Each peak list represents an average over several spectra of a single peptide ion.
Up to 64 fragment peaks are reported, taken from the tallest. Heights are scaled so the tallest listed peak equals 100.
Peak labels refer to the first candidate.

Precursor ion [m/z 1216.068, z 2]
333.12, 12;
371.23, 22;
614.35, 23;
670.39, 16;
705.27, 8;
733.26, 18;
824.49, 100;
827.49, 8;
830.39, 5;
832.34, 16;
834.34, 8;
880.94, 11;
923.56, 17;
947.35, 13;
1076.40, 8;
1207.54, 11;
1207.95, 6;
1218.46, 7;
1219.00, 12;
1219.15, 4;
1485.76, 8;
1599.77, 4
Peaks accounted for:
371.23 → y3 +PVR
614.35 → y6 +SGV
824.49 → y8 +PI
923.56 → y9 +V
1599.77 → y15
333.12 → b3 +MSN
733.26 → b7
832.34 → b8 +V
947.35 → b9 +D
1076.40 → b10 +E
705.27 → a7
1207.54 → precursor-NH3²⁺
Peptide matches:
#1 MSNDDGLVDEDTTDVPISGVPVR | 0.90
Molecular formula: C100H163N27O41S | Monoisotopic mass: 2430.1220 Da | Explained intensity: 75% | Order taken from the database: M1-N3, D4-L7, D11-D14, P16-I17, S18-V20, P21-R23

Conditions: Material from Zea mays was analysed. The technique used to fragment the peptides was CID.